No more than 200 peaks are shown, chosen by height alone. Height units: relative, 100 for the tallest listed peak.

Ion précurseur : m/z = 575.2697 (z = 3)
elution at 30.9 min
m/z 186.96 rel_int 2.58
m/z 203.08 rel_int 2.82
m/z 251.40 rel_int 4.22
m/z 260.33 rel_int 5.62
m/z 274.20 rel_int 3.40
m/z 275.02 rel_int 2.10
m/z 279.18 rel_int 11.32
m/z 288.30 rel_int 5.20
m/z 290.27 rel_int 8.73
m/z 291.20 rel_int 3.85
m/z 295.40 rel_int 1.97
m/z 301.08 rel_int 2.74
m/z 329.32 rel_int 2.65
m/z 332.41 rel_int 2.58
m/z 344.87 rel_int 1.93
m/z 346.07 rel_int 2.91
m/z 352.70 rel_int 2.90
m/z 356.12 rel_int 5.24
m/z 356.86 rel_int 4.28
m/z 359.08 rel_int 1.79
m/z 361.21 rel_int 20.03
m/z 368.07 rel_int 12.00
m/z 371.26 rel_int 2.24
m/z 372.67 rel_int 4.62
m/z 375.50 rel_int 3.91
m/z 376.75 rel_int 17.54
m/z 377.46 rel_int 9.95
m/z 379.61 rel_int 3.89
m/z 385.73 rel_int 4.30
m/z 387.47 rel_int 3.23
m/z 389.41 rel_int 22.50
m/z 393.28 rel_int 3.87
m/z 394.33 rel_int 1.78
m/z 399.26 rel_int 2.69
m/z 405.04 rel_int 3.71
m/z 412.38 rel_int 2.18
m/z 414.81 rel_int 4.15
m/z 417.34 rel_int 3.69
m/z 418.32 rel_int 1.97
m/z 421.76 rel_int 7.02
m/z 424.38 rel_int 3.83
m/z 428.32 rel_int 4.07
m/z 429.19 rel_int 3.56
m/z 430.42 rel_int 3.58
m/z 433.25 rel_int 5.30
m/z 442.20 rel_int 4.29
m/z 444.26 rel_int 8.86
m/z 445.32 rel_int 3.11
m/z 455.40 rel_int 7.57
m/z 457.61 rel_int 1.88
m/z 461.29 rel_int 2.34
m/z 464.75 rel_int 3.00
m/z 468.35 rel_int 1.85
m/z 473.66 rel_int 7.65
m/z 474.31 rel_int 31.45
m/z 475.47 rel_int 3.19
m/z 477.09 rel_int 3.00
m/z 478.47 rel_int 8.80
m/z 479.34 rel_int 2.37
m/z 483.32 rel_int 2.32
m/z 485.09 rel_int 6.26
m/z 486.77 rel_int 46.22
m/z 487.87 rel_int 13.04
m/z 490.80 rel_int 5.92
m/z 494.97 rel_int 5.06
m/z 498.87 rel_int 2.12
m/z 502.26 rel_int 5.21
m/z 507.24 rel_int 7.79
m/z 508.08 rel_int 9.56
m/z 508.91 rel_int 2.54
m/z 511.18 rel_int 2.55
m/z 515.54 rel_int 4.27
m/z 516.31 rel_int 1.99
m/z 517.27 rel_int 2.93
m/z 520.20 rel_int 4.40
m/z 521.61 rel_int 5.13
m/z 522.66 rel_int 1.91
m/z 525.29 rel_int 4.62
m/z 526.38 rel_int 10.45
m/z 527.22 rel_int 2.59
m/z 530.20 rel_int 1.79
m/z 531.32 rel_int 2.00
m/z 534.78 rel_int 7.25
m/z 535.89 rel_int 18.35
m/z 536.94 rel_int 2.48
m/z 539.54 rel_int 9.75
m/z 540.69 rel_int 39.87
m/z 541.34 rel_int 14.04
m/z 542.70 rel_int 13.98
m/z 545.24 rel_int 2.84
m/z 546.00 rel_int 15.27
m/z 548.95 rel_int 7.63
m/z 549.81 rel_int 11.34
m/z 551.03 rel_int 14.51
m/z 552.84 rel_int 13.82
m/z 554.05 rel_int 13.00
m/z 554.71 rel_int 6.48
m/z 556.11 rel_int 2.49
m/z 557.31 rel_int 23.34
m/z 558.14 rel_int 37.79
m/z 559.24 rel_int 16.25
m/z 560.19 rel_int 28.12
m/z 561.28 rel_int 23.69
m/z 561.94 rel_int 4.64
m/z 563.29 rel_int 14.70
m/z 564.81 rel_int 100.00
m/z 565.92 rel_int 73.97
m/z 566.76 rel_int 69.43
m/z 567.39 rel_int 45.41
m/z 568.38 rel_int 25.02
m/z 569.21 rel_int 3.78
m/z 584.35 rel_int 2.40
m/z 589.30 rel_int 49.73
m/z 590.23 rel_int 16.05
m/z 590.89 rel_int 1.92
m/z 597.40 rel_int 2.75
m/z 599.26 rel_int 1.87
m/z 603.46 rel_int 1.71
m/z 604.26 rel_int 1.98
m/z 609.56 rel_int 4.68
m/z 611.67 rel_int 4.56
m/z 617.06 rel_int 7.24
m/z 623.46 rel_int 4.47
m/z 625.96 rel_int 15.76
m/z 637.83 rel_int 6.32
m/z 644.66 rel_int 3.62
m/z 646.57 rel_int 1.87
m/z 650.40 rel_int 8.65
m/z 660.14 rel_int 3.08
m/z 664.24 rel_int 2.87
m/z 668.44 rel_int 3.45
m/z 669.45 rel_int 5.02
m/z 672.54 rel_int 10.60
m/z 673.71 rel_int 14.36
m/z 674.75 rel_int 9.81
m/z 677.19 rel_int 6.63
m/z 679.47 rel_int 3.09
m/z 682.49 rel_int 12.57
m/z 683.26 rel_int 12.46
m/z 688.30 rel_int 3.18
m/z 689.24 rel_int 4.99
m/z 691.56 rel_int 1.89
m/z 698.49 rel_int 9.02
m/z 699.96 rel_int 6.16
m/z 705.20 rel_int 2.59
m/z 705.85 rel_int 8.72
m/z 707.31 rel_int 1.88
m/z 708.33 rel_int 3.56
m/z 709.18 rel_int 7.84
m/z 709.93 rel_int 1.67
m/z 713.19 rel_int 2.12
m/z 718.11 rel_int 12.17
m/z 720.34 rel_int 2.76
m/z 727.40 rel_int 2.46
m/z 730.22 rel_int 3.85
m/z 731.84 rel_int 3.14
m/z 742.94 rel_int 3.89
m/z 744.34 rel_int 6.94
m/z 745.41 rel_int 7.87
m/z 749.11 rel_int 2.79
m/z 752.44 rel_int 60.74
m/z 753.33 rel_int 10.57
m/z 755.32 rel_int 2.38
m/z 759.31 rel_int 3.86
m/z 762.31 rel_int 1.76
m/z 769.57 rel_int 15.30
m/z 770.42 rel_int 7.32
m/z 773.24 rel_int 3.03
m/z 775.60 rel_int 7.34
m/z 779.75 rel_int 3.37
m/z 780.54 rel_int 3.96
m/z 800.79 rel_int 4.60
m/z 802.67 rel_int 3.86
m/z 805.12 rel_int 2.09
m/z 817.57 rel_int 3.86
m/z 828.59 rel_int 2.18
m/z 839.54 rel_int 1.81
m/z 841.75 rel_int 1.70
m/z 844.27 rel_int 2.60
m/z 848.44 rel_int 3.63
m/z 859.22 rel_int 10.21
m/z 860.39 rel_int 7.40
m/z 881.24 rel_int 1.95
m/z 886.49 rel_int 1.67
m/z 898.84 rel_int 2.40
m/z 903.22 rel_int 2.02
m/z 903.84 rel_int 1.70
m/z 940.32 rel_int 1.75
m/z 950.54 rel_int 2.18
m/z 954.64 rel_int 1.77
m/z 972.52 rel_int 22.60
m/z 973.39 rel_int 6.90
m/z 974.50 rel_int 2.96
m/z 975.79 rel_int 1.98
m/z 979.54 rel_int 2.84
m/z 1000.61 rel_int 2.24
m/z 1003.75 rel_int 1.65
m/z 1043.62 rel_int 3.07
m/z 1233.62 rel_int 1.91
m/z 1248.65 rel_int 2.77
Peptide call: DANKEWN(deam)LYDLADR
Confidence: 0.65
Lower-ranked matches: DAN(deam)KEWNLYDLADR (prob. 0.30)
The peaks do not settle the modification site.
Measured neutral mass: 1722.787 Da
Ion assignments (best match): y6 at 752.44 | y5 at 589.30 | b8 2+ at 486.77 | b5 at 558.14 | y4 at 474.31 | b8 at 972.52 | y3 at 361.21 | y6 2+ at 376.75 | b5 isotope at 559.24 | y5 isotope at 590.23 | b10 2+ at 625.96 | y12 2+ at 769.57 | b5-NH3 at 541.34 | b11 2+ at 682.49 | b12 2+ at 718.11 | y6 isotope at 753.33 | y2 at 290.27 | b6 at 744.34 | b8 isotope at 973.39 | y4 isotope at 475.47 | b3 at 301.08

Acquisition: Sampled organism(s): Eubacterium limosum. The sample: strain: ATCC 8486; genome: CP019962.1; material: cells; treatment: gamma-butyrobetaine as growth substrate; dose: 50 mM; medium: defined anaerobic low salt medium. The protease here was trypsin. For these measurements the instrument was Orbitrap Fusion. Fragments were measured at unit resolution, so match them within 0.5 m/z.